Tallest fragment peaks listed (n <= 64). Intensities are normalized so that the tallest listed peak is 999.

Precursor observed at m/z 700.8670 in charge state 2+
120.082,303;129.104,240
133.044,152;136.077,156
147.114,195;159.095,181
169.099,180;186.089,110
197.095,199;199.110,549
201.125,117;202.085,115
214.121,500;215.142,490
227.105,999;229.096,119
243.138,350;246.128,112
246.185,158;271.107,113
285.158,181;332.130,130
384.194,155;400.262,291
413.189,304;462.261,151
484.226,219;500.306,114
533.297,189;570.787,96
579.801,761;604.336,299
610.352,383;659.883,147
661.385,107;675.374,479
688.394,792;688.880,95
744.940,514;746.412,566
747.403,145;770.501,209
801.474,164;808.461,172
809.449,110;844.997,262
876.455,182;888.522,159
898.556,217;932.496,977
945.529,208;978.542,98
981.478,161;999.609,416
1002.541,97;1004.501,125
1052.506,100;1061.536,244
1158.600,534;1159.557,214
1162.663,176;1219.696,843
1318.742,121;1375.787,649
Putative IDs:
- LEPEWAAAASEVK (confidence 99%)
Monoisotopic mass: 1399.6983 Da | Intensity explained: 40% | Species: Homo sapiens | Precursor neutral mass: 1399.719 Da | Peptide ends: one end was not made by the enzyme
Identified fragments: 147.114 = y1, 246.185 = y2, 462.261 = y4, 533.297 = y5, 604.336 = y6, 675.374 = y7, 746.412 = y8, 932.496 = y9, 1061.536 = y10, 1158.600 = y11, 579.801 = y11++, 243.138 = b2, 129.104 = y1-H2O, 570.787 = y11-H2O++, 215.142 = a2, 214.121 = internal AAA, 285.158 = internal AAAA, 413.189 = internal PEW, 484.226 = internal PEWA, 159.095 = immonium W

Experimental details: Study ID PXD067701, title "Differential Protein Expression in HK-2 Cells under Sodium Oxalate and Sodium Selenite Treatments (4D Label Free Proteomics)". Sample from Homo sapiens. Recorded for this sample: strain: HK-2; material: cells. Proteins were proteolysed with trypsin. Tandem mass spectra were obtained on Q Exactive by means of HCD fragmentation.